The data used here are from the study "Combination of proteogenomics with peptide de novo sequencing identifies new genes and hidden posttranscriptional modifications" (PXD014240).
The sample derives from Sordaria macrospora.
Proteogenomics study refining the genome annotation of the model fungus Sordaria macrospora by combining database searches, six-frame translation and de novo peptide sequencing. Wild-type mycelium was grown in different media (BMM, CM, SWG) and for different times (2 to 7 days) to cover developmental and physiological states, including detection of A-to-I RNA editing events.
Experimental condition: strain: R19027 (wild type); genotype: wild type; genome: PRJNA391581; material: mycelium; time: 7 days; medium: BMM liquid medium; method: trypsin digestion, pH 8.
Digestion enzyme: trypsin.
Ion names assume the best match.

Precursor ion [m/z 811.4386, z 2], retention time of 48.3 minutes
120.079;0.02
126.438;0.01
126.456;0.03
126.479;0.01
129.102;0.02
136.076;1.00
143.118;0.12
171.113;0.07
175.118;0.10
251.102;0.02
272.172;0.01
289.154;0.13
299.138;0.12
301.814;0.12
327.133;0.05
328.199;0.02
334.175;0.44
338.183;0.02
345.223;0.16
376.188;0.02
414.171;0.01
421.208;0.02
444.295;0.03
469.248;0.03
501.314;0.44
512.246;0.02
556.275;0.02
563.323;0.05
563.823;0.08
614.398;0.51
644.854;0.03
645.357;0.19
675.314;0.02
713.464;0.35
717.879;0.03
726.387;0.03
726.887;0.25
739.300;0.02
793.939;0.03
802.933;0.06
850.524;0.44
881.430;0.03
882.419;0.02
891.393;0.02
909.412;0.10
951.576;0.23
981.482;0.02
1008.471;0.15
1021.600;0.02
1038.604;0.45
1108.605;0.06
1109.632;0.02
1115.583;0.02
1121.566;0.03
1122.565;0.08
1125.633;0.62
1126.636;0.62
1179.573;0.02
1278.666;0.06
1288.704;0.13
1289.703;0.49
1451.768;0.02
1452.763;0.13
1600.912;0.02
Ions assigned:
Imm-Y: 136.076
y(11) isotope: 1126.636
y(11): 1125.633
y(6): 614.398
y(10): 1038.604
b(3): 334.175
y(8): 850.524
y(5): 501.314
y(7): 713.464
y(9): 951.576
y(3): 345.223
b(9): 1008.471
y(12): 1288.704
a(2): 143.118
internal-YY-CO: 299.138
b(8): 909.412
y(1): 175.118
b(2): 171.113
y(11)-NH3: 1108.605
prec-NH3(2+): 802.933
y(11)(2+): 563.323
internal-YY: 327.133
b(10): 1121.566
y(13)-NH3(2+): 717.879
y(4): 444.295
y(12)(2+): 644.854
y(13)(2+): 726.387
internal-YS: 251.102
y(13): 1451.768
internal-THV: 338.183
b(8)-H2O: 891.393
y(3)-NH3: 328.199
Match: GLYYSSTHVIGVGLR, 99%
PTMs: none | Molecular formula: C74H116N20O21 | Calculated mass: 1620.8624 Da | Error: +0.2 ppm | Share of listed intensity explained: 77% | Bonds covered: 12 of 14 | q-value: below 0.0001 | Measured neutral mass: 1620.863 Da